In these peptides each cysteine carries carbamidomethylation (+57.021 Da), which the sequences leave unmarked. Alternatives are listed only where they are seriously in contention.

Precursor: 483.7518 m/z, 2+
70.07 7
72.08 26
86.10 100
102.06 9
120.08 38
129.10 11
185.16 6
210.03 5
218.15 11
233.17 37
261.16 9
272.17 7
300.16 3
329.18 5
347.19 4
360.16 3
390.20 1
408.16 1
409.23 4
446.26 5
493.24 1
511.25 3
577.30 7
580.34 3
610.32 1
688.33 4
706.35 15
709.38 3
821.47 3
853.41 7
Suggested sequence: LFEMVEAK
Estimated confidence: 99%
PTMs: none
Chemical formula: C44H71N9O13S
Precursor error: -0.2 ppm
Intensity explained: 88%
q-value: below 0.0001
Residues the ladder does not order: A7-K8
Fragment matches:
| m/z | ion |
|---|---|
| 72.08 | immonium V |
| 86.10 | immonium L/I |
| 102.06 | immonium E |
| 120.08 | immonium F |
| 129.10 | y1-H2O+ |
| 218.15 | y2+ |
| 233.17 | a2+ |
| 261.16 | b2+ |
| 300.16 | int VEA |
| 329.18 | y3-H2O+ |
| 347.19 | y3+ |
| 360.16 | int EMV |
| 390.20 | b3+ |
| 408.16 | int FEM |
| 446.26 | y4+ |
| 577.30 | y5+ |
| 688.33 | y6-H2O+ |
| 706.35 | y6+ |
| 853.41 | y7+ |

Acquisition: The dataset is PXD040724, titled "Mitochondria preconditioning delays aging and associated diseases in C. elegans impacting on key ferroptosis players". Sample organism: Caenorhabditis elegans. About 4000 worms per sample lysed with a TissueLyser II, in-solution tryptic digestion, micro-SPE clean-up, LC-MS/MS on a Q Exactive. Cleaved with trypsin. The instrument was Q Exactive.